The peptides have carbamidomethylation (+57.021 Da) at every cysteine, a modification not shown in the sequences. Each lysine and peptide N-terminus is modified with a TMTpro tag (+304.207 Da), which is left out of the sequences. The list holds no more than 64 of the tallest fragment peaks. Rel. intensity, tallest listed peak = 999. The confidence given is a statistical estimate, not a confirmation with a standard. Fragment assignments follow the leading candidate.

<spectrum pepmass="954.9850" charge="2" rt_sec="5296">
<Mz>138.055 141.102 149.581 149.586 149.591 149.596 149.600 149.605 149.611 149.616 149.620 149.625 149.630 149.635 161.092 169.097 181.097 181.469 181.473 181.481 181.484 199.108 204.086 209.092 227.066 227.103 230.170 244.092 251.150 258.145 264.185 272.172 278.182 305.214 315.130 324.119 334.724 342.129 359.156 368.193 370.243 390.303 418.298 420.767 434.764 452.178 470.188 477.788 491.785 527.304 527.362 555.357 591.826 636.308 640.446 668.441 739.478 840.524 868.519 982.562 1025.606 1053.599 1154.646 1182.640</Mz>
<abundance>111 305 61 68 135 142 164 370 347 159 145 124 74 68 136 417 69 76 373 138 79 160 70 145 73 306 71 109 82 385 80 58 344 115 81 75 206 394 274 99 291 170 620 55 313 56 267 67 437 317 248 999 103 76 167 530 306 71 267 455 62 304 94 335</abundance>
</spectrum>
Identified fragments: 141.102 (int(PA-CO)); 161.092 (y2); 169.097 (int(PA)); 199.108 (int(EP-CO)); 209.092 (int(EP-H2O)); 227.103 (int(EP)); 244.092 (int(EN)); 251.150 (int(HL)); 258.145 (y3); 305.214 (tag ion); 315.130 (int(AEN)); 324.119 (int(PED-H2O)); 342.129 (int(PED)); 368.193 (y4-H2O); 390.303 (a1); 418.298 (b1); 470.188 (int(PEDQ)); 527.304 (b7^2); 527.362 (a2); 555.357 (b2); 591.826 (b8^2); 640.446 (a3); 668.441 (b3); 739.478 (b4); 840.524 (a5); 868.519 (b5); 982.562 (b6); 1025.606 (a7); 1053.599 (b7); 1154.646 (a8); 1182.640 (b8)
Best match: LHLAENAEPEDQPAA (prob. 0.99)
Mods: only the fixed ones
Chemical formula: C76[13C]7H130N20[15N]2O29
Calculated monoisotopic mass: 1907.9550 Da
Bonds covered: 10 of 14
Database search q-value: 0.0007
Protein: Coiled-coil domain-containing protein 28B (Ccdc28b, Q8CEG5)
Order not fixed by the main ion series: P9-Q12

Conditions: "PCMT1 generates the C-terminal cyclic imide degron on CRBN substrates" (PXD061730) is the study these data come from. Species in the dataset: Homo sapiens and Mus musculus. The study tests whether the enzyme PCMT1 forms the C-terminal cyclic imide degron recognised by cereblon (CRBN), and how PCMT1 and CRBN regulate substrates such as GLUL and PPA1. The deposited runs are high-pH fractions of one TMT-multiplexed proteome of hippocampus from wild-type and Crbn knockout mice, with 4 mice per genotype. Sample conditions: run type: fraction series; material: hippocampus; tmt channels: wild type and Crbn knockout mice (4 each); fraction: 10. Protein digestion was performed with trypsin. Setup: Orbitrap Eclipse, HCD.